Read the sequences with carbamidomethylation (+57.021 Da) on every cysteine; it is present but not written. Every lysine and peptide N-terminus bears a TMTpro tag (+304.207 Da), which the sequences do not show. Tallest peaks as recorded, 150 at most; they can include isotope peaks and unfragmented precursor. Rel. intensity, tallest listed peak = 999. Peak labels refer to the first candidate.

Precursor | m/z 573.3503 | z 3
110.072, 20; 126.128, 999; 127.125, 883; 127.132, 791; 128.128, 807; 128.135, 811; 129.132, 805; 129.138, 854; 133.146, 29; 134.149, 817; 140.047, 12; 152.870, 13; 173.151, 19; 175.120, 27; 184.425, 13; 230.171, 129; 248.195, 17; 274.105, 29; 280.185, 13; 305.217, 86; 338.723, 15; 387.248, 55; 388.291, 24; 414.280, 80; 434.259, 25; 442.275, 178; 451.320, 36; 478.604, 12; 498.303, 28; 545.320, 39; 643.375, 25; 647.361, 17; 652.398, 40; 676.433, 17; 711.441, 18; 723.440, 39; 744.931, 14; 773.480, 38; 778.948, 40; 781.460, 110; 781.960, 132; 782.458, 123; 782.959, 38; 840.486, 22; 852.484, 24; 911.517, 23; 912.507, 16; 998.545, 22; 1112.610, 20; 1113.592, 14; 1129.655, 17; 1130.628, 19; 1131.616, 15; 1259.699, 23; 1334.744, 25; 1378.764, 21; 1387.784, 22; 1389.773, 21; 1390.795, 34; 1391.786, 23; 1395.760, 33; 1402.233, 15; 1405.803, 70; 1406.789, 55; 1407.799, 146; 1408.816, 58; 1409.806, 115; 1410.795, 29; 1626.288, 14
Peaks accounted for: y(1) = 451.320 | y(3) = 652.398 | y(4) = 723.440 | y(5) = 852.484 | b(1) = 434.259 | b(3)^2 = 498.303 | intact tag = 305.217 | reporter = 126.128 | reporter = 127.125 | reporter = 127.132 | reporter = 128.128 | reporter = 128.135 | reporter = 129.132 | reporter = 129.138 | reporter = 133.146 | reporter = 134.149
Peptide call: EKEASNK
Confidence: 90%
Calculated mass: 1717.0192 Da
Matched intensity: 77%
Bond coverage: 5 of 6
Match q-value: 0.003
From protein: Inositol polyphosphate 5-phosphatase OCRL (Ocrl, Q6NVF0)
Protein's organism: Mus musculus
Measured neutral mass: 1717.029 Da

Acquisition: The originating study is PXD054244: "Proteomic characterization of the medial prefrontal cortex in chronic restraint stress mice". Material from Mus musculus was analysed. The sample: material: medial prefrontal cortex. The digestion used trypsin. The instrument was Orbitrap Fusion Lumos.